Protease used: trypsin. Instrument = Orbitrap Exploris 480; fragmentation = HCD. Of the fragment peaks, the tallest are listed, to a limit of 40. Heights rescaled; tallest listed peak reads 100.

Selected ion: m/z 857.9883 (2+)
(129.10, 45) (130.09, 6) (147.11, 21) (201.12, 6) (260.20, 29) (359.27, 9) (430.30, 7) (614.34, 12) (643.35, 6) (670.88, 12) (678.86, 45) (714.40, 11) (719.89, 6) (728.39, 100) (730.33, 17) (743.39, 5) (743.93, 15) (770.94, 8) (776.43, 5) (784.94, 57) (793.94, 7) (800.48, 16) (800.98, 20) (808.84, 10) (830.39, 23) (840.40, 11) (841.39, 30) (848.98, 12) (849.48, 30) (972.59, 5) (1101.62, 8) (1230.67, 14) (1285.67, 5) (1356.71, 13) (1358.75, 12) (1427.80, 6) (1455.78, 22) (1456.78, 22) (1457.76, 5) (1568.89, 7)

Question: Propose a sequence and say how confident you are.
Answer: DIKKEEDRASLAVIK [very high, 99%]

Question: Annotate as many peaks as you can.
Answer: y1-H2O (129.10); y1-NH3 (130.09); y1 (147.11); a2 (201.12); y2 (260.20); y3 (359.27); y4 (430.30); b5 (614.34); b11 2+ (643.35); y12-H2O 2+ (670.88); b12 2+ (678.86); b13-NH3 2+ (719.89); b13 2+ (728.39); b6 (743.39); y13 2+ (743.93); b14-NH3 2+ (776.43); b14 2+ (784.94); y14 2+ (800.48); y14 2+ isotope (800.98); b7-H2O (840.40); b7-NH3 (841.39); parent-H2O 2+ (848.98); parent-NH3 2+ (849.48); y9 (972.59); y10 (1101.62); y11 (1230.67); b11 (1285.67); b12 (1356.71); y12 (1358.75); b13 (1455.78); b13 isotope (1456.78)

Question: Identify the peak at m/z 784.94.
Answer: The peak at m/z 784.94 is b14 2+: the first 14 residues (DIKKEEDRASLAVI), charge 2+.

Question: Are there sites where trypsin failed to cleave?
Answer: Yes: after K3, K4 and R8 (3 in all).